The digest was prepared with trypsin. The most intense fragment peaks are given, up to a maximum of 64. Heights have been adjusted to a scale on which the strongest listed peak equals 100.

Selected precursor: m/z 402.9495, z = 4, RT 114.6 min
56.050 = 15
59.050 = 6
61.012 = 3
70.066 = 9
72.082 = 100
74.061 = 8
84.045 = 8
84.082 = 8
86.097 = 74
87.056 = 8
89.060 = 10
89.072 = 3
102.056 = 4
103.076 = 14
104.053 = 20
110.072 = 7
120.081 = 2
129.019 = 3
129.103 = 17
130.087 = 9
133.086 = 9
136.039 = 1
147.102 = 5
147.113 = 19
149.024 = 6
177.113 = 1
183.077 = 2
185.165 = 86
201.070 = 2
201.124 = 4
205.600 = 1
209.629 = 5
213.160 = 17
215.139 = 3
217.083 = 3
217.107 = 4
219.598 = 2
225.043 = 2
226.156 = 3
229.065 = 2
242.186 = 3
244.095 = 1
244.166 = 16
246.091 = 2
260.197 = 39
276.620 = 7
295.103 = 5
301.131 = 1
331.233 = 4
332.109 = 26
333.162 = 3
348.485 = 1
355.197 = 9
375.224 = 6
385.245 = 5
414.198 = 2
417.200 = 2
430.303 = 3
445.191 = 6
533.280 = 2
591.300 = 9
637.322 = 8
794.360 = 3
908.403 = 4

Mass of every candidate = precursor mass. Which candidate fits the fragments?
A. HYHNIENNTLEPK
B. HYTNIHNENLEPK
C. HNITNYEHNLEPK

A
The b and y ion matches total 9 for A, 4 for B and 3 for C.

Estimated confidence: 0.99
Peak assignments:
| m/z | ion |
|---|---|
| 70.066 | immonium P |
| 74.061 | y1++ |
| 84.045 | immonium E-H2O |
| 84.082 | immonium K-NH3 |
| 86.097 | immonium L/I |
| 87.056 | immonium N |
| 102.056 | immonium E |
| 110.072 | immonium H |
| 129.103 | y1-H2O |
| 130.087 | y1-NH3 |
| 147.113 | y1 |
| 219.598 | b3++ |
| 226.156 | y2-H2O |
| 244.166 | y2 |
| 276.620 | b4++ |
| 301.131 | b2 |
| 333.162 | b5++ |
| 355.197 | y3-H2O |
| 794.360 | b6 |
| 908.403 | b7 |